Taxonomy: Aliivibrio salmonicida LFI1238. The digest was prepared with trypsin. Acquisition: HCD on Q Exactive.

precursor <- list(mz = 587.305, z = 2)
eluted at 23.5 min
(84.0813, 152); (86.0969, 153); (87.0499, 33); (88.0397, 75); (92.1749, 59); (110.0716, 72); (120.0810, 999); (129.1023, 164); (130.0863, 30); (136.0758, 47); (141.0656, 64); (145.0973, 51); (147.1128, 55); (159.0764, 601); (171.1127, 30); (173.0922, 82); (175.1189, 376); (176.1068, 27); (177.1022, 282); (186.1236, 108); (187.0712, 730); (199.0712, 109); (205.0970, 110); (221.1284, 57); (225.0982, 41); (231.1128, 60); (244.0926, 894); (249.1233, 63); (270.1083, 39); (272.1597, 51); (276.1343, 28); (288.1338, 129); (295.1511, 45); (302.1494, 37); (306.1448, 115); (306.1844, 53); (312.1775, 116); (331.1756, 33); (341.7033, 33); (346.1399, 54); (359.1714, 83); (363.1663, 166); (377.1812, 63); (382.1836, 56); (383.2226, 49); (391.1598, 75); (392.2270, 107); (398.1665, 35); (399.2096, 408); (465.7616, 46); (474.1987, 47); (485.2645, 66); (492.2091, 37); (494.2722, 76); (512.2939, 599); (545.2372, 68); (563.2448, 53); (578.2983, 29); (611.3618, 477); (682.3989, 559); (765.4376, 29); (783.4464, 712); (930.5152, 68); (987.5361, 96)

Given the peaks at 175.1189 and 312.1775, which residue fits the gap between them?
Observed difference: 137.0586. Matching residue: histidine (H). Residue mass: 137.0589.

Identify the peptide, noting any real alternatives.
1. DAGFTAVISHR [high]

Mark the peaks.
  175.1189 y1
  312.1775 y2
  399.2096 y3
  512.2939 y4
  611.3618 y5
  306.1844 y5²⁺
  682.3989 y6
  341.7033 y6²⁺
  783.4464 y7
  392.2270 y7²⁺
  930.5152 y8
  465.7616 y8²⁺
  987.5361 y9
  494.2722 y9²⁺
  187.0712 b2
  244.0926 b3
  391.1598 b4
  492.2091 b5
  563.2448 b6
  295.1511 y2-NH3
  382.1836 y3-NH3
  765.4376 y7-H2O
  383.2226 y7-H2O²⁺
  485.2645 y9-H2O²⁺
  474.1987 b5-H2O
  545.2372 b6-H2O
  88.0397 a1
  159.0764 a2
  363.1663 a4
  578.2983 precursor-H2O²⁺
  145.0973 int. TA-CO
  171.1127 int. AV
  173.0922 int. TA
  177.1022 int. GF-CO
  205.0970 int. GF
  221.1284 int. FT-CO
  225.0982 int. SH
  231.1128 int. FT-H2O
  249.1233 int. FT
  272.1597 int. TAV
  276.1343 int. AGF
  288.1338 int. GFT-H2O
  306.1448 int. GFT
  377.1812 int. AGFT
  86.0969 imm. L/I
  110.0716 imm. H
  120.0810 imm. F